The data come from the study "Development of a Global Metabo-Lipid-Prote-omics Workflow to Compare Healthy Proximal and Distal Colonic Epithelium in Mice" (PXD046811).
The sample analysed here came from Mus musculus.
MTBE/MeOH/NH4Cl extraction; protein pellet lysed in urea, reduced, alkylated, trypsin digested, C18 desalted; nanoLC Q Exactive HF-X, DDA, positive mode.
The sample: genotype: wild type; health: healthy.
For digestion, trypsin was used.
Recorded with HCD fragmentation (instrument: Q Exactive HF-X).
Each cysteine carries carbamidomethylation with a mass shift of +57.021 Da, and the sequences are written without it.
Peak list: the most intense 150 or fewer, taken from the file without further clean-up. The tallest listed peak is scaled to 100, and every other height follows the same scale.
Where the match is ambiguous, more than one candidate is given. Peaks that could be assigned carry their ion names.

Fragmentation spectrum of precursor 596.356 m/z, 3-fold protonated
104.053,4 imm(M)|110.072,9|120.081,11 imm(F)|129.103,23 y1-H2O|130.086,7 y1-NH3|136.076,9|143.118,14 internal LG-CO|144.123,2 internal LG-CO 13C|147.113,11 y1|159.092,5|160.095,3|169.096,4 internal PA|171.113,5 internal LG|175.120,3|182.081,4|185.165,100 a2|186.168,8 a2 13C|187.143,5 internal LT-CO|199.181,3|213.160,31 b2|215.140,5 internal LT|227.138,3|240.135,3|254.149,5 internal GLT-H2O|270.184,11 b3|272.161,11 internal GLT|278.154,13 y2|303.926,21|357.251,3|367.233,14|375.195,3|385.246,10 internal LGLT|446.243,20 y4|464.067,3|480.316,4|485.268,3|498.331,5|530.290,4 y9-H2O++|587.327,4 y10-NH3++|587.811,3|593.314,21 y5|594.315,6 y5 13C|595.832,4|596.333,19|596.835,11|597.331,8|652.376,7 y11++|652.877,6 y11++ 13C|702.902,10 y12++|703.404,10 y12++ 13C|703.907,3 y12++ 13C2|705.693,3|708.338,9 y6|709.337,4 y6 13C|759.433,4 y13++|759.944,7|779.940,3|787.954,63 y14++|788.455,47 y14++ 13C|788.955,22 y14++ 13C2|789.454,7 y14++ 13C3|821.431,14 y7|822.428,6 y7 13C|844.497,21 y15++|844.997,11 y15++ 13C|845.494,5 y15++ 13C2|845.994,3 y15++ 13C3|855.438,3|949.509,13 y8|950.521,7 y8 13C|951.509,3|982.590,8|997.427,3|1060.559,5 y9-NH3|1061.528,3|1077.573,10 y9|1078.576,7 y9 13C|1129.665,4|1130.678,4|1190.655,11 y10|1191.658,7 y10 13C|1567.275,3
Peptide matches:
  VLGLTLLQKLDFPAMK (secure)
Modified residues: none | Molecular formula: C84H143N19O21S | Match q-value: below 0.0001 | Source protein: Lactoylglutathione lyase (Glo1, Q9CPU0) | Protein positions: 52-67 | Species: Mus musculus | Precursor neutral mass: 1786.046 Da | Order not fixed by the main ion series: P13-A14